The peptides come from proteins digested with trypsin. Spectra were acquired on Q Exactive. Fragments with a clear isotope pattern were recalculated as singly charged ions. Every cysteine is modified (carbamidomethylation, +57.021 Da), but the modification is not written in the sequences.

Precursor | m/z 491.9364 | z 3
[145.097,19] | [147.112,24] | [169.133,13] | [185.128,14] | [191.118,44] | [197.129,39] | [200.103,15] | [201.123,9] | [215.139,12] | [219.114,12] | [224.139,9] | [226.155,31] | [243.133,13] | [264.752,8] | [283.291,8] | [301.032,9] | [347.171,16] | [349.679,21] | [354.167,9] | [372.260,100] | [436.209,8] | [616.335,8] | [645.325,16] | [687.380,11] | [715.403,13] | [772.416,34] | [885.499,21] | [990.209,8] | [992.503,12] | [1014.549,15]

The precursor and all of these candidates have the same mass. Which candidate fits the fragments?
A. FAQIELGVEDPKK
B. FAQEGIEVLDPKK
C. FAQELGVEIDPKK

A

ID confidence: 99%
Annotation: 147.112 = y1 | 191.118 = a2 | 200.103 = AQ internal | 215.139 = IE-CO internal | 219.114 = b2 | 226.155 = PK internal | 243.133 = IE internal | 347.171 = b3 | 372.260 = y3 | 616.335 = y5 | 715.403 = y6 | 772.416 = y7 | 885.499 = y8 | 1014.549 = y9